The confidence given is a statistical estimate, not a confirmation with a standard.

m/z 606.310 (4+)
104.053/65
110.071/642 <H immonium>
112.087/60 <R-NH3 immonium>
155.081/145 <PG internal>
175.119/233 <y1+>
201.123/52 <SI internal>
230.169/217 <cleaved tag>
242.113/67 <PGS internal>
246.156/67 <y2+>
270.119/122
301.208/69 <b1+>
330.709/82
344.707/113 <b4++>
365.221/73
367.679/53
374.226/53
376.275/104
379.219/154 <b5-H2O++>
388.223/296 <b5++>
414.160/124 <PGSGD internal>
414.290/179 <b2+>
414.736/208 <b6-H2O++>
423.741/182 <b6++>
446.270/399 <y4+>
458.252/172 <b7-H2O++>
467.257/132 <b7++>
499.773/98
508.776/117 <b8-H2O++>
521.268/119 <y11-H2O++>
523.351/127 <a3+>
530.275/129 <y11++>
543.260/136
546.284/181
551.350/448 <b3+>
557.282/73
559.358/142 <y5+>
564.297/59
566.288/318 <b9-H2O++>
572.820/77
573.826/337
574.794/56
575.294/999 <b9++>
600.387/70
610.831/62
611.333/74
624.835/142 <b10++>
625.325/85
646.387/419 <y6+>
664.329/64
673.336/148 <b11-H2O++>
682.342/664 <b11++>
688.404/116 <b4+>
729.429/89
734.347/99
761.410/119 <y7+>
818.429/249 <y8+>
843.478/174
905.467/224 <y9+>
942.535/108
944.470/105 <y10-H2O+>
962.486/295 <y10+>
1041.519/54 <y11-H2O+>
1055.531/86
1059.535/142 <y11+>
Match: [TMT6plex]-ALHHSASTDVDPGSGDSISLAR - 99%
Modifications: a TMT 6/10/11-plex tag on the N-terminus
Matched intensity: 78%
Backbone bonds with an ion: 19 of 21
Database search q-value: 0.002
From protein: Calmodulin regulated spectrin associated protein 1 (CAMSAP1, A0A8V1AEP4)
Precursor neutral mass: 2421.211 Da
Peptide ends: one end was not made by the enzyme
Order not shown by the fragments: T8-D9, S19-L20

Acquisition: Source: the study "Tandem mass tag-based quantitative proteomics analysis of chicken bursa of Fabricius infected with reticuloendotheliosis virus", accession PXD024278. The specimen is from Gallus gallus. Recorded for this sample: strain: specific-pathogen-free chicken; material: bursa of Fabricius; fraction: 5. Cleavage enzyme: trypsin. Mass spectrometer: Q Exactive Plus. Fragmentation method: HCD.